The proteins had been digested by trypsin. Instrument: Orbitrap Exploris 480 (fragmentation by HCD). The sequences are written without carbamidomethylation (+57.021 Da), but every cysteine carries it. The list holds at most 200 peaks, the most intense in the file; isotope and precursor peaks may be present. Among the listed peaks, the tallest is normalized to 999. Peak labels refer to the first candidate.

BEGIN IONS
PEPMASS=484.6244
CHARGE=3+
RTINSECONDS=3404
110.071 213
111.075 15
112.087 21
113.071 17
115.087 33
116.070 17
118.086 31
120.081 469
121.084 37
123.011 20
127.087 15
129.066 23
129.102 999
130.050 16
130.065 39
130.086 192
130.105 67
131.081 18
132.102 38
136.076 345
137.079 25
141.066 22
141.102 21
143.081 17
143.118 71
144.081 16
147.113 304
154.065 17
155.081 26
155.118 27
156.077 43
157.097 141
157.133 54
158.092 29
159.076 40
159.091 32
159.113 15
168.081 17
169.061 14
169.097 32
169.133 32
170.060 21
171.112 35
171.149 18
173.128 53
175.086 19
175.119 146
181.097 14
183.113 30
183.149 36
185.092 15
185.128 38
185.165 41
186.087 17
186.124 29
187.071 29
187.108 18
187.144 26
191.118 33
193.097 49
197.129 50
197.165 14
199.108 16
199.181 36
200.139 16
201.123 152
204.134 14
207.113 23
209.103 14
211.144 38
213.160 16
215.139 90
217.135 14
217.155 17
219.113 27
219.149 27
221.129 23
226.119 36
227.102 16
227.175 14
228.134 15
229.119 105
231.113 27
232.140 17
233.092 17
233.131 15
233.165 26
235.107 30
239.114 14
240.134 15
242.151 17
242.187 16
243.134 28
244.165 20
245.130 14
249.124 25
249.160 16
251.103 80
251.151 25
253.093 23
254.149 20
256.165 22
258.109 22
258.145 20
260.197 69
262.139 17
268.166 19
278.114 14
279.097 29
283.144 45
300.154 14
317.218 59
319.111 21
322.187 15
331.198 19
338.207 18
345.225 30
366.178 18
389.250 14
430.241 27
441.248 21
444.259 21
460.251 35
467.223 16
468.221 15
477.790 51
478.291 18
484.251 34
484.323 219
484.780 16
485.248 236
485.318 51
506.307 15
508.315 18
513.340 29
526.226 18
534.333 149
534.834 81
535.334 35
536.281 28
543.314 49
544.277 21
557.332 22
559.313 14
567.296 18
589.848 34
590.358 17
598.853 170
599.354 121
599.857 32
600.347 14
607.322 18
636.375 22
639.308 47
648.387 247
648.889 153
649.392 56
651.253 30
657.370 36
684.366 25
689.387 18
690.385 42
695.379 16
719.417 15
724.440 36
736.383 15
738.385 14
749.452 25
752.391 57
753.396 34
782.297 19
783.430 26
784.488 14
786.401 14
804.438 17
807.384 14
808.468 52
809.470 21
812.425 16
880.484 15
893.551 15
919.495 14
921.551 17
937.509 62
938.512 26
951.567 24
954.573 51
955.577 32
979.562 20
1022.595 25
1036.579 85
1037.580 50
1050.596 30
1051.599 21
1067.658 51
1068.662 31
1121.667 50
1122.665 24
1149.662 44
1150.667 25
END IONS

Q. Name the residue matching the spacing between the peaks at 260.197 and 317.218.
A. The match is glycine (G): gap 57.021, residue mass 57.021.

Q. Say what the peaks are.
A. y1+ +K = 147.113 | y2+ +I = 260.197 | y3+ +G = 317.218 | y3++ = 159.113 | y5+ +PV = 513.340 | y9+ = 954.573 | y9++ = 477.790 | y10+ +L = 1067.658 | y10++ = 534.333 | y11++ +E = 598.853 | y12++ +V = 648.387 | b2+ +GV = 157.097 | b3+ +V = 256.165 | b10+ = 1036.579 | y1-NH3+ = 130.086 | y2-H2O+ = 242.187 | y11-H2O++ = 589.848 | a2+ = 129.102 | internal PVG = 254.149 | internal ELG = 300.154 | imm(R-NH3) = 112.087 | y9++ isotope = 478.291 | y10++ isotope = 534.834 | y10++ 2nd isotope = 535.334 | y11++ isotope = 599.354 | y11++ 2nd isotope = 599.857 | y12++ isotope = 648.889 | y12++ 2nd isotope = 649.392 | y9+ isotope = 955.577 | b10+ isotope = 1037.580 | y10+ isotope = 1068.662

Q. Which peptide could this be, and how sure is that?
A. GVVELGERVPVGIK (prob. 99%)